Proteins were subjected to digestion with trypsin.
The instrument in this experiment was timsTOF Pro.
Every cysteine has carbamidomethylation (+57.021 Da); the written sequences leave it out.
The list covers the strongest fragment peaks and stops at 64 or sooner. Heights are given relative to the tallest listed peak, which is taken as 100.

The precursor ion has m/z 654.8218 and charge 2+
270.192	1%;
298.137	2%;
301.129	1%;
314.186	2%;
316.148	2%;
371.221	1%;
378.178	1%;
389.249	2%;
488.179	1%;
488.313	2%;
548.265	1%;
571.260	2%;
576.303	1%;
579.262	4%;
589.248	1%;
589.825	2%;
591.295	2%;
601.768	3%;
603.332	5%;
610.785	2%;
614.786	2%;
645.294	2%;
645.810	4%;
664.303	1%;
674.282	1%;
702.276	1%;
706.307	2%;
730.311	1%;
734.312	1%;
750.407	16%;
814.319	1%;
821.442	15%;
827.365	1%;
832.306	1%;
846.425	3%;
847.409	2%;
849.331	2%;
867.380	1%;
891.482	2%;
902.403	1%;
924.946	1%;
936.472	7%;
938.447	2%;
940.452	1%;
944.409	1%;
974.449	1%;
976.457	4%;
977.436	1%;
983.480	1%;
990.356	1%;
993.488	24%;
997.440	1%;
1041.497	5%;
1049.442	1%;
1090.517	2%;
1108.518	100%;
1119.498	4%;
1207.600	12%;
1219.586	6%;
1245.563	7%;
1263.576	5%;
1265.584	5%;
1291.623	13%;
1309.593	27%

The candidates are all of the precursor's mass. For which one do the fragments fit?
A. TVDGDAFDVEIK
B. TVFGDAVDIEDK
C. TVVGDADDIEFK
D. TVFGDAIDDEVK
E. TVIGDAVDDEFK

Answer: A, TVDGDAFDVEIK. Series b and y, matched ions: 11 for A, 2 for B, 2 for C, 2 for D and 2 for E.

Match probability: 99%
Ion assignments: 298.137 [b3-H2O+], 316.148 [b3+], 488.313 [y4+], 603.332 [y5+], 645.810 [precursor-H2O++], 706.307 [b7+], 750.407 [y6+], 821.442 [y7+], 902.403 [b9-H2O+], 936.472 [y8+], 976.457 [y9-NH3+], 993.488 [y9+], 1049.442 [b10+], 1090.517 [y10-H2O+], 1108.518 [y10+], 1207.600 [y11+]